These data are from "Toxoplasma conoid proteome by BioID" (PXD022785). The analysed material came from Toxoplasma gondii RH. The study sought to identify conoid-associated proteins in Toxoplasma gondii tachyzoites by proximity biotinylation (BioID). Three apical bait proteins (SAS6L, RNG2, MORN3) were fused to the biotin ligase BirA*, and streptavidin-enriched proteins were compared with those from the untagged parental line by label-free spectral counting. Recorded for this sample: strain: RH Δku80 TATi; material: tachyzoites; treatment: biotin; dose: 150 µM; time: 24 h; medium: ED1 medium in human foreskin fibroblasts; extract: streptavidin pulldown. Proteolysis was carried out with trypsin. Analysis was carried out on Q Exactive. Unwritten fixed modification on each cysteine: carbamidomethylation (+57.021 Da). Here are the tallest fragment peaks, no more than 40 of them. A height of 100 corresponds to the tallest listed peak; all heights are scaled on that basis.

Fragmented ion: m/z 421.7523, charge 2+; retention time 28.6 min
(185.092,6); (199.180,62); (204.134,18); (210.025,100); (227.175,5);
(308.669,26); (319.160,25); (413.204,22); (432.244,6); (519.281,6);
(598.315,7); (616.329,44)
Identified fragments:
y2	204.13
y3	319.16
y4	432.24
y5	519.28
y6	616.33
y6^2+	308.67
b2	227.18
y6-H2O	598.32
a2	199.18
internal PS	185.09
internal PSLN(deam)	413.20
Likeliest peptide: IIPSLN(deam)GK (confidence 99%)
Matched intensity: 69%; Bond coverage: 5 of 7; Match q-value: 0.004; Neutral mass: 841.490 Da; Residues whose order the peaks leave open: G7-K8